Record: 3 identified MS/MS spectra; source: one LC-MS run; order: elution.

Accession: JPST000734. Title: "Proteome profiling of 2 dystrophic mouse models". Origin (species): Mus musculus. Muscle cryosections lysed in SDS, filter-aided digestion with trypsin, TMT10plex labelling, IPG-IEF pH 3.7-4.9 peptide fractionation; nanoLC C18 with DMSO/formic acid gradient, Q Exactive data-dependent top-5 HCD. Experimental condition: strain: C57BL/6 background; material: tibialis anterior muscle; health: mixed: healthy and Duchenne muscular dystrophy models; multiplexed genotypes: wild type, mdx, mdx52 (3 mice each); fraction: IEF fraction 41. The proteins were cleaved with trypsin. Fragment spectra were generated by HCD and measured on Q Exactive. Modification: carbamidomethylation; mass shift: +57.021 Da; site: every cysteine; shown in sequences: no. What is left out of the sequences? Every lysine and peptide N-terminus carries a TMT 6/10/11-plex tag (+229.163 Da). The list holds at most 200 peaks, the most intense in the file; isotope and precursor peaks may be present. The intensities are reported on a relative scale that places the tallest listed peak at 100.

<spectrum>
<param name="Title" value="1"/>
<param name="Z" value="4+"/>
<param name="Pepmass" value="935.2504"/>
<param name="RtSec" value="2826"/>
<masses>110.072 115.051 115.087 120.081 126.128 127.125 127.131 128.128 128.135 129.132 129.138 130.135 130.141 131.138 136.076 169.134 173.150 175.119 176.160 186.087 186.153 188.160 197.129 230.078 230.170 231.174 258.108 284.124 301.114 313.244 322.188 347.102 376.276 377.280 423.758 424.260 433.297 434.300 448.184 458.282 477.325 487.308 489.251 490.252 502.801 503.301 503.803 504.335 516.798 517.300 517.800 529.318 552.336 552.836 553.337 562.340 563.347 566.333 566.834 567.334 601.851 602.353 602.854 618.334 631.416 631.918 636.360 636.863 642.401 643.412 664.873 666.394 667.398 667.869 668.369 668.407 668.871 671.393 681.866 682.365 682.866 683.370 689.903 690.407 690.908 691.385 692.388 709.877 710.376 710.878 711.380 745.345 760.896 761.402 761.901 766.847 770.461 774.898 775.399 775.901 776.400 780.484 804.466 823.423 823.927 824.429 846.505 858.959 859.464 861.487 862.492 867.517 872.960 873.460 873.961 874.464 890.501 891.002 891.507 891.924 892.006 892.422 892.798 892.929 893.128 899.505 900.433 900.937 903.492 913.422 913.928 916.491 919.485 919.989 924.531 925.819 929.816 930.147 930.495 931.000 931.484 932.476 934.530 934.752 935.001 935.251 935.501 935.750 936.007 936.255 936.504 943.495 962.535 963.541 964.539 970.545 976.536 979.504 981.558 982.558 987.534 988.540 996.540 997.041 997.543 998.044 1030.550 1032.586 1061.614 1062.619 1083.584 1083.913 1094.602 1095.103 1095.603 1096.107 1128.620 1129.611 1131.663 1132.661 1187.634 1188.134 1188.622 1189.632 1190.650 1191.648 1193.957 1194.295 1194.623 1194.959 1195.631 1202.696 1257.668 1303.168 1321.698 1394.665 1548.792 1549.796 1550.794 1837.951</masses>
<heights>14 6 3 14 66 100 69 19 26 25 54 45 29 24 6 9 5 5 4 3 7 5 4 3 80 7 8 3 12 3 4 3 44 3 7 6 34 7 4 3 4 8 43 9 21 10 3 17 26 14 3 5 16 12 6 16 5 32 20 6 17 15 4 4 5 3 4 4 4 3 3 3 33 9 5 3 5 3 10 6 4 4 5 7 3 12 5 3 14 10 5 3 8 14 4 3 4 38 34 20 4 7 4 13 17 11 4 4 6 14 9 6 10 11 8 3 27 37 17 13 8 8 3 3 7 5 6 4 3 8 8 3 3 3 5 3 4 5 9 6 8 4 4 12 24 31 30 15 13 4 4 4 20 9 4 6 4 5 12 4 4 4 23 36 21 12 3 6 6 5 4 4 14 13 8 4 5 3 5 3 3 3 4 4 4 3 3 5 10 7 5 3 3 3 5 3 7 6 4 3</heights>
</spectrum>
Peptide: GSDKWVACGEPVPDTKMEVTGLEEGK picked at isotope +2
Certainty: 0.99
Elemental formula: C152[13C]16H271N35[15N]4O51S2
Calculated monoisotopic mass: 3734.9671 Da
Organism: Mus musculus
Order taken from the database: G1-D3, P13-D14, T15-K16
Peak annotations: tag reporter 126.128, tag reporter 127.125, tag reporter 127.131, tag reporter 128.128, tag reporter 128.135, tag reporter 129.132, tag reporter 129.138, tag reporter 130.135, tag reporter 130.141, tag reporter 131.138, PV-CO internal 169.134, PV internal 197.129, tag ion 230.170, tag ion M+1 231.174, GEP internal 284.124, CGE internal 347.102, y1 376.276, y1 M+1 377.280, b4++ 423.758, b4++ M+1 424.260, y2 433.297, y2 M+1 434.300, b3 489.251, b3 M+1 490.252, b5++ 516.798, b5++ M+1 517.300, b5++ M+2 517.800, y3 562.340, y3 M+1 563.347, b6++ 566.333, b6++ M+1 566.834, b6++ M+2 567.334, b7++ 601.851, b7++ M+1 602.353, b7++ M+2 602.854, KWV internal 643.412, PDTK internal 671.393, b8++ 681.866, b8++ M+1 682.365, b8++ M+2 682.866, b8++ M+3 683.370, y4 691.385, y4 M+1 692.388, b9++ 710.376, b9++ M+1 710.878, b9++ M+2 711.380, b10++ 774.898, b10++ M+1 775.399, b10++ M+2 775.901, b10++ M+3 776.400, y5 804.466, b11++ 823.423, b11++ M+1 823.927, b11++ M+2 824.429, b4 846.505, y6 861.487, y6 M+1 862.492, PVPDTK internal 867.517, b12++ 872.960, b12++ M+1 873.460, b12++ M+2 873.961, b12++ M+3 874.464, y12++ 890.501, y12++ M+1 891.002, y12++ M+2 891.507, y12++ M+3 892.006, precursor-NH3++++ 930.495, precursor++++ 934.752, precursor++++ M+1 935.001, precursor++++ M+2 935.251, precursor++++ M+3 935.501, y7 962.535, y7 M+1 963.541, y7 M+2 964.539, y14-H2O++ 987.534, y14++ 996.540, y14++ M+1 997.041, y14++ M+2 997.543, y14++ M+3 998.044, b5 1032.586, y8 1061.614, y8 M+1 1062.619, y16++ 1094.602, y16++ M+1 1095.103, y16++ M+2 1095.603, y16++ M+3 1096.107, b6 1131.663, b6 M+1 1132.661, y18++ 1187.634, y18++ M+1 1188.134, y9 1190.650, y9 M+1 1191.648, b7 1202.696, y20++ 1303.168, y10 1321.698, b10 1548.792, b10 M+1 1549.796, b10 M+2 1550.794

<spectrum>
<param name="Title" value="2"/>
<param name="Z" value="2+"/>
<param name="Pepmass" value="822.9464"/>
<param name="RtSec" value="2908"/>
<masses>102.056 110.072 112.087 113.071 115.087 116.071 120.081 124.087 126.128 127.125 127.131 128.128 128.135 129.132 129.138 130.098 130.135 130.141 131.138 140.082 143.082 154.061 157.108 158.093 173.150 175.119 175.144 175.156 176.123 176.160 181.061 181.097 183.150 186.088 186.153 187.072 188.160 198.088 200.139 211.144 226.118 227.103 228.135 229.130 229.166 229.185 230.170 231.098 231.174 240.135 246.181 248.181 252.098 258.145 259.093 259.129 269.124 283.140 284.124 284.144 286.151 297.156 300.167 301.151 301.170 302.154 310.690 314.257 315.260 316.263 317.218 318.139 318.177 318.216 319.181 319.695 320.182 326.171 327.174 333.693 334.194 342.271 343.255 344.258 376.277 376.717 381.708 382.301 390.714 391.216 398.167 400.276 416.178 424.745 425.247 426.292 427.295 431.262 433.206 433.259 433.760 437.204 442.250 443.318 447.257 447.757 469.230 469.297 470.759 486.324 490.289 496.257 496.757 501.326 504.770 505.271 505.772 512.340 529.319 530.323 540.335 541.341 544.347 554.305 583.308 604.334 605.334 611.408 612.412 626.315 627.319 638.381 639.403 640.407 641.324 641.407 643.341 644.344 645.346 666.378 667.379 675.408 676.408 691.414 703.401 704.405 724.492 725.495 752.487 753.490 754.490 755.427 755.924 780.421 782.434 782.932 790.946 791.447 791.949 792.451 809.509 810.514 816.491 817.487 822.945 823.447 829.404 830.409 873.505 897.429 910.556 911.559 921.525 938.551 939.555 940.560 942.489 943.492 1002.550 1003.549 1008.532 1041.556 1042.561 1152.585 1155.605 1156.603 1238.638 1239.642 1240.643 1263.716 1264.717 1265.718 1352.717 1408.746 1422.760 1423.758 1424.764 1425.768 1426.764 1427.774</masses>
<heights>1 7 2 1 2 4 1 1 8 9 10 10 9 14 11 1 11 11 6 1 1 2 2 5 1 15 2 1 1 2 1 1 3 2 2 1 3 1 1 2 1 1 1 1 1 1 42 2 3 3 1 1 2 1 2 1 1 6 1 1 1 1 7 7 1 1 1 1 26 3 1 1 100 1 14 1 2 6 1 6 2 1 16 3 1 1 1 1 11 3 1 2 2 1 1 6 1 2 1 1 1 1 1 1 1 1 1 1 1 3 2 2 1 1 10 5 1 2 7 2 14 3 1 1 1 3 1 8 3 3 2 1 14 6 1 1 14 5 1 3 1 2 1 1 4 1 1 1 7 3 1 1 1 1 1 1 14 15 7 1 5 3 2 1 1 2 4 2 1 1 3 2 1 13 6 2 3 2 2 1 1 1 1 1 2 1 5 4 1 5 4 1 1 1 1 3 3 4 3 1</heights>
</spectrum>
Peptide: IM(ox)NVIGEPIDE(me)R
Certainty: 0.90
Elemental formula: C68[13C]4H122N17[15N]O23S
Calculated monoisotopic mass: 1643.8755 Da
Organism: Mus musculus
Order taken from the database: P8-I9
Peak annotations: immonium E 102.056, immonium R-NH3 112.087, tag reporter 126.128, tag reporter 127.125, tag reporter 127.131, tag reporter 128.128, tag reporter 128.135, tag reporter 129.132, tag reporter 129.138, tag reporter 130.135, tag reporter 130.141, tag reporter 131.138, y1-H2O 157.108, y1-NH3 158.093, y1 175.119, y1 M+1 176.123, PI-CO internal 183.150, GE internal 187.072, PI internal 211.144, EP internal 227.103, tag ion 230.170, DE(me)-CO internal 231.098, tag ion M+1 231.174, DE(me) internal 259.093, GEP internal 284.124, y2-H2O 300.167, y2-NH3 301.151, y2-H2O M+1 301.170, y2-NH3 M+1 302.154, a1 315.260, a1 M+1 316.263, y2 318.177, y2 M+1 319.181, y2 M+2 320.182, PID internal 326.171, PID internal M+1 327.174, b1 343.255, b1 M+1 344.258, y3-NH3 416.178, b2-CH4SO 426.292, b2-CH4SO M+1 427.295, y3 433.206, PIDE(me) internal 469.230, b2 490.289, b3-CH4SO 540.335, b3-CH4SO M+1 541.341, b3 604.334, b3 M+1 605.334, y5-NH3 626.315, y5-NH3 M+1 627.319, b4-CH4SO 639.403, b4-CH4SO M+1 640.407, b4-CH4SO M+2 641.407, y5 643.341, y5 M+1 644.344, y5 M+2 645.346, a4 675.408, a4 M+1 676.408, b4 703.401, b4 M+1 704.405, b5-CH4SO 752.487, b5-CH4SO M+1 753.490, b5-CH4SO M+2 754.490, precursor-CH4SO++ 790.946, precursor-CH4SO++ M+1 791.447, precursor-CH4SO++ M+2 791.949, precursor-CH4SO++ M+3 792.451, b6-CH4SO 809.509, b6-CH4SO M+1 810.514, b5 816.491, b5 M+1 817.487, precursor++ 822.945, precursor++ M+1 823.447, y7 829.404, y7 M+1 830.409, b6 873.505, b7-CH4SO 938.551, b7-CH4SO M+1 939.555, b7-CH4SO M+2 940.560, y8 942.489, y8 M+1 943.492, b7 1002.550, b7 M+1 1003.549, y9 1041.556, y9 M+1 1042.561, y10 1155.605, y10 M+1 1156.603, y11-CH4SO 1238.638, y11-CH4SO M+1 1239.642, y11-CH4SO M+2 1240.643, b10-CH4SO 1263.716, b10-CH4SO M+1 1264.717, b10-CH4SO M+2 1265.718

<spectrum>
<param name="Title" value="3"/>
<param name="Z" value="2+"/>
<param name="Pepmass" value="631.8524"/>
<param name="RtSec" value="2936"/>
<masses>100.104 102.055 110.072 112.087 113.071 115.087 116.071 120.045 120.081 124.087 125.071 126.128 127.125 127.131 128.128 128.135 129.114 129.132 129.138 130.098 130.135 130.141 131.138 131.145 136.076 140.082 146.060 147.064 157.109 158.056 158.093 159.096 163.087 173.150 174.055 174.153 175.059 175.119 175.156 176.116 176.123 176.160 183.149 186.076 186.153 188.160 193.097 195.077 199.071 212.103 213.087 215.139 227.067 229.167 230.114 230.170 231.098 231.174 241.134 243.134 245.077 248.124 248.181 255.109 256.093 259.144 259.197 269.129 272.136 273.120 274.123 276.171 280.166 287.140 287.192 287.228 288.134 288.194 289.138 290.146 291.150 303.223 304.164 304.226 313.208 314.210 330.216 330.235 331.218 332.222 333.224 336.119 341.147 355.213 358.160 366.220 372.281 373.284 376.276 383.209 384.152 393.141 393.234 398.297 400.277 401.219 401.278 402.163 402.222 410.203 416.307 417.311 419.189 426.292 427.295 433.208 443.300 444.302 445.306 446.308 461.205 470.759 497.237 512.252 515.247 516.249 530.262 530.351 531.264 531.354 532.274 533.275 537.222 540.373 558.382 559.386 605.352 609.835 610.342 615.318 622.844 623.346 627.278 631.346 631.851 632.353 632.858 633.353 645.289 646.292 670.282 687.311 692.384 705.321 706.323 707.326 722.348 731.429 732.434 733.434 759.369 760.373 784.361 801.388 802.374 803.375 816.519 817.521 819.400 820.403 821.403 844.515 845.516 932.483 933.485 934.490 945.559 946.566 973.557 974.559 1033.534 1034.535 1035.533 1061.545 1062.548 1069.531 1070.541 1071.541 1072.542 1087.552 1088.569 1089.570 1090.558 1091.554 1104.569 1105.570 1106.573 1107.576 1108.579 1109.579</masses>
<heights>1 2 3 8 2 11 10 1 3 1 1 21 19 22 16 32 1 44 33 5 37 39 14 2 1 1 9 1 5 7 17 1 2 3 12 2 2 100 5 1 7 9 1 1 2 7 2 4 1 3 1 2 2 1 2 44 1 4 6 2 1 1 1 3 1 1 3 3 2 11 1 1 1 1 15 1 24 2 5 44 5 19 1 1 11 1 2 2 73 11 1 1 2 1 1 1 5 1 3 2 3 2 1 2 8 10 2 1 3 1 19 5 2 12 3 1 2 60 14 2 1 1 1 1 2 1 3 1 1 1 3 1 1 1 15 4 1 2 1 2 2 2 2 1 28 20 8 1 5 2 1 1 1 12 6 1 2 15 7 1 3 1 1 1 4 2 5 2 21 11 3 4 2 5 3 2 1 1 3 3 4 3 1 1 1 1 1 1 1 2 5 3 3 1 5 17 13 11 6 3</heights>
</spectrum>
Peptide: TIPW(kyn)LEDR
Certainty: 0.90
Elemental formula: C54[13C]4H92N13[15N]O17
Calculated monoisotopic mass: 1261.6869 Da
Organism: Mus musculus
Order taken from the database: none
Peak annotations: immonium E 102.055, immonium R-NH3 112.087, tag reporter 126.128, tag reporter 127.125, tag reporter 127.131, tag reporter 128.128, tag reporter 128.135, immonium R 129.114, tag reporter 129.132, tag reporter 129.138, tag reporter 130.135, tag reporter 130.141, tag reporter 131.138, tag reporter 131.145, y1-H2O 157.109, y1-NH3 158.093, y1-NH3 M+1 159.096, y1 175.119, y1 M+1 176.123, LE-CO internal 215.139, ED-H2O internal 227.067, tag ion 230.170, tag ion M+1 231.174, LE internal 243.134, ED internal 245.077, y2-H2O 272.136, y2-NH3 273.120, y2-NH3 M+1 274.123, W(kyn)L-CO internal 276.171, PW(kyn) internal 288.134, PW(kyn) internal M+1 289.138, y2 290.146, y2 M+1 291.150, a1 303.223, W(kyn)L internal 304.164, a1 M+1 304.226, b1 331.218, b1 M+1 332.222, b1 M+2 333.224, LED internal 358.160, IPW(kyn) internal 401.219, y3-NH3 402.163, IPW(kyn) internal M+1 402.222, y6++ 410.203, a2 416.307, a2 M+1 417.311, y3 419.189, b2-H2O 426.292, b2-H2O M+1 427.295, W(kyn)LE internal 433.208, b2 444.302, b2 M+1 445.306, b2 M+2 446.308, y4-NH3 515.247, y4-NH3 M+1 516.249, PW(kyn)LE internal 530.262, PW(kyn)LE internal M+1 531.264, y4 532.274, y4 M+1 533.275, precursor-H2O++ 622.844, precursor-H2O++ M+1 623.346, precursor++ 631.851, precursor++ M+1 632.353, precursor++ M+2 632.858, PW(kyn)LED internal 645.289, PW(kyn)LED internal M+1 646.292, y5-NH3 705.321, y5-NH3 M+1 706.323, y5-NH3 M+2 707.326, y5 722.348, b4 731.429, b4 M+1 732.434, b4 M+2 733.434, y6-H2O 801.388, y6-NH3 802.374, y6-NH3 M+1 803.375, a5 816.519, a5 M+1 817.521, y6 819.400, y6 M+1 820.403, y6 M+2 821.403, b5 844.515, b5 M+1 845.516, y7 932.483, y7 M+1 933.485, y7 M+2 934.490, a6 945.559, a6 M+1 946.566, b6 973.557, b6 M+1 974.559